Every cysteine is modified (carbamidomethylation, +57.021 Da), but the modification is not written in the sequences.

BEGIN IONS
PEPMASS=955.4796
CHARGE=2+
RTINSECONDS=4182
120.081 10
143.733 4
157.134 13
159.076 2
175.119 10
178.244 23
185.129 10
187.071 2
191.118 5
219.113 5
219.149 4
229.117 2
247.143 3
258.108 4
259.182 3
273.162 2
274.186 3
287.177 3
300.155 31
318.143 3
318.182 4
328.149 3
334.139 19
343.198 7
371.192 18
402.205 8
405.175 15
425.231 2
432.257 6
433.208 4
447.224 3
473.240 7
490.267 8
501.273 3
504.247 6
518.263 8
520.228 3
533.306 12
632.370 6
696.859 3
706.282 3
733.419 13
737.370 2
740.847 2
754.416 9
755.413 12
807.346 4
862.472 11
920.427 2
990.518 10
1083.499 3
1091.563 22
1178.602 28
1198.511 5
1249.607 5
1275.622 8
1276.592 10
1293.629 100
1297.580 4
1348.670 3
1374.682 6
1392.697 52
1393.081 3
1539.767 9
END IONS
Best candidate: ALDAFVDSTQETVTGTVR 0.99
Elemental formula: C81H132N22O31
Monoisotopic mass: 1908.9429 Da
Precursor mass error: +0.9 ppm
Share of listed intensity explained: 77%
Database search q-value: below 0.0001
Marked peaks:
- y12, 1293.629
- y13, 1392.697
- b3, 300.155
- y11, 1178.602
- y10, 1091.563
- int(DAF), 334.139
- b4, 371.192
- y7, 733.419
- a2, 157.134
- y5, 533.306
- y8, 862.472
- y12-NH3, 1276.592
- b2, 185.129
- imm. F, 120.081
- y1, 175.119
- y9, 990.518
- y14, 1539.767
- b5, 518.263
- a5, 490.267
- y12-H2O, 1275.622
- a4, 343.198
- y6, 632.370
- y13-H2O, 1374.682
- y4, 432.257
- int(AF), 219.113
- int(AF-CO), 191.118
- int(QE), 258.108
- int(FV-CO), 219.149
- int(DAFV), 433.208
- int(AFV), 318.182
- y13 2+, 696.859
- int(FV), 247.143
- y2, 274.186
- int(LDAF), 447.224
- b9, 920.427
- int(LD), 229.117
- int(TG), 159.076
- int(DA), 187.071

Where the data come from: This one is from Moorella thermoacetica ATCC 39073. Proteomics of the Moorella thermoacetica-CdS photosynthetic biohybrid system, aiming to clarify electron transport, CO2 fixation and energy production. Digestion protease: trypsin. The spectra come from Orbitrap Fusion Lumos, and fragmentation was by HCD.